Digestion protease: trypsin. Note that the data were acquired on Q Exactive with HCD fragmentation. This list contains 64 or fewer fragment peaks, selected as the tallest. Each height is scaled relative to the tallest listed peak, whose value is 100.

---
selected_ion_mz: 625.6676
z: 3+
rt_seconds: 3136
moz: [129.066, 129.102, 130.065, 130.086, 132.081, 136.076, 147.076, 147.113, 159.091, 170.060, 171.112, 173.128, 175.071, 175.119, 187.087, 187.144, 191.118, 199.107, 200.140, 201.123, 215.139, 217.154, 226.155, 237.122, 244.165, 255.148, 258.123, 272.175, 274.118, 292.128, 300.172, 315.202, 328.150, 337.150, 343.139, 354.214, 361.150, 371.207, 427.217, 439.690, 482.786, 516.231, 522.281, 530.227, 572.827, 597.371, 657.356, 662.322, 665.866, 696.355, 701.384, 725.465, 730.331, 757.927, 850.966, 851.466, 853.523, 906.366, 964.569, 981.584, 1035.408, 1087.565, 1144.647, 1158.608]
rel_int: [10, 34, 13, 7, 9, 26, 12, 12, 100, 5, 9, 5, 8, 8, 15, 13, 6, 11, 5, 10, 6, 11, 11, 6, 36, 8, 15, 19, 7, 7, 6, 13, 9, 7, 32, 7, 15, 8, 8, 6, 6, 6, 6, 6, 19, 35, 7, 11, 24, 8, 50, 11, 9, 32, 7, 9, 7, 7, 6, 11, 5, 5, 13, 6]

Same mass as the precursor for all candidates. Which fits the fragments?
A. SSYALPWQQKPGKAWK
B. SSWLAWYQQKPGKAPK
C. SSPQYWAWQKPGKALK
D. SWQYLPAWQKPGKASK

Selected: B, SSWLAWYQQKPGKAPK. Matched b and y ions per candidate: 3 for A, 15 for B, 3 for C and 2 for D.

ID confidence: very strong, 99%
Peak annotations: {"y1-H2O": 129.102, "y1-NH3": 130.086, "imm Y": 136.076, "a2": 147.076, "y1": 147.113, "imm W": 159.091, "b2": 175.071, "int KA": 200.140, "y2-H2O": 226.155, "y2": 244.165, "int AW": 258.123, "int WL-CO": 272.175, "int SW": 274.118, "int YQ": 292.128, "int WL": 300.172, "y3": 315.202, "b3-H2O": 343.139, "int QKP": 354.214, "b3": 361.150, "int WLA": 371.207, "y9-NH3 2+": 482.786, "y10 2+": 572.827, "y6": 597.371, "y11-NH3 2+": 657.356, "y11 2+": 665.866, "y12 2+": 701.384, "y7": 725.465, "y13 2+": 757.927, "y14 2+": 850.966, "y14 2+ iso1": 851.466, "y8": 853.523, "y9": 981.584, "y10": 1144.647}